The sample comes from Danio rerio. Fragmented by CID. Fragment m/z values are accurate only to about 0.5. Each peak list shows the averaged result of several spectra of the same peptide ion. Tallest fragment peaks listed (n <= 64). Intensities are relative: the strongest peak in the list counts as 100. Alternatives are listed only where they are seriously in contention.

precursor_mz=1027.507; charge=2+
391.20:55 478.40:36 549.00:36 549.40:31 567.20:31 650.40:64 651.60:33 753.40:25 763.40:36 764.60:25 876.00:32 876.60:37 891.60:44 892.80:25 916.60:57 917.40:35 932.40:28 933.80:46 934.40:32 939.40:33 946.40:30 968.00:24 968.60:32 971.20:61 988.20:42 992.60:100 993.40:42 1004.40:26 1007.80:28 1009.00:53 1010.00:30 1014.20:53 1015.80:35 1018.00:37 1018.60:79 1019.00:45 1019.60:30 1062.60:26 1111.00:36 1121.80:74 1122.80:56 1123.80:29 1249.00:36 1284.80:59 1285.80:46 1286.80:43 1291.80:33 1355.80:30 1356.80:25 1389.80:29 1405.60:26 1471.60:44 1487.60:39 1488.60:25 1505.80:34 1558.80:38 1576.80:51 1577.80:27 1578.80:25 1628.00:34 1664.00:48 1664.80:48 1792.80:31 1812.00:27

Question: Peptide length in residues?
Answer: 19 residues in total.

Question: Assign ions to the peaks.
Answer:
391.20,y3+
478.40,y4+
549.40,y5+
650.40,y6+
763.40,y7+
891.60,y8+
992.60,y9+
1121.80,y10+
1284.80,y11+
1355.80,y12+
1062.60,b10+
1291.80,b12+
1505.80,b14+
1576.80,b15+
1664.00,b16+
753.40,b8-NH3+
1558.80,b15-H2O+
1018.60,precursor-H2O++
651.60,y6+ isotope
993.40,y9+ isotope
1122.80,y10+ isotope
1285.80,y11+ isotope
1356.80,y12+ isotope
1577.80,b15+ isotope
1664.80,b16+ isotope

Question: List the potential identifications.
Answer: AVNLGEDAYETQLTASFPK
Match confidence: firm

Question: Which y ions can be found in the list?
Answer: y3, y4, y5, y6, y7, y8, y9, y10, y11 and y12.

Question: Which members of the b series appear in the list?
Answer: b10, b12, b14, b15 and b16.

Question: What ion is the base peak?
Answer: The m/z 992.60 peak is y9+, meaning the last 9 residues (TQLTASFPK), charge 1+.

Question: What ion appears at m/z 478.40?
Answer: Peak at m/z 478.40, assigned y4+: the last 4 residues (SFPK), charge 1+.